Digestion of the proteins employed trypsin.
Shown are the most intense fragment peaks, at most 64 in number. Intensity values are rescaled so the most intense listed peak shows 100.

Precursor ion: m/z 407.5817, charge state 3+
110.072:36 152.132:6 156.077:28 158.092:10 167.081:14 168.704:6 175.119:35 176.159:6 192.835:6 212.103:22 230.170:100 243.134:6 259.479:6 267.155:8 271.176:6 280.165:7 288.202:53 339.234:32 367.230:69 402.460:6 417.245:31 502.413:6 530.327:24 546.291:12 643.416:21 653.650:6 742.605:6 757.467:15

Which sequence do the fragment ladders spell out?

The precursor has m/z 407.5817 and charge 3+, which gives a neutral mass of 1219.723 Da.

From a start of water plus a proton (19.018), the y ions read from the C-terminal end:
y1 175.119: +156.101 = R
y2 288.202: +113.083 = L/I
y3 417.245: +129.043 = E
y4 530.327: +113.082 = L/I
y5 643.416: +113.089 = L/I
y6 757.467: +114.051 = N
Last y ion to MH+: 463.26 = a gap (could be A + Y, or F + S, or H + P, after taking off the terminal +229.16, in either order)

These steps get as far as [463.26]NLLELR, leaving the gaps open. Any L could be I.

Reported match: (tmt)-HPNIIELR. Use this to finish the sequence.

- (tmt)-HP: calculated 463.275, observed 463.26
The peptide's calculated mass is 1219.724 Da.

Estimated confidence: almost certain
Identified fragments:
imm H	110.072
y1-17	158.092
y1	175.119
internal-PN	212.103
tag ion	230.170
internal-IE	243.134
y2-17	271.176
y2	288.202
a1	339.234
b1	367.230
y3	417.245
y4	530.327
y5	643.416
y6	757.467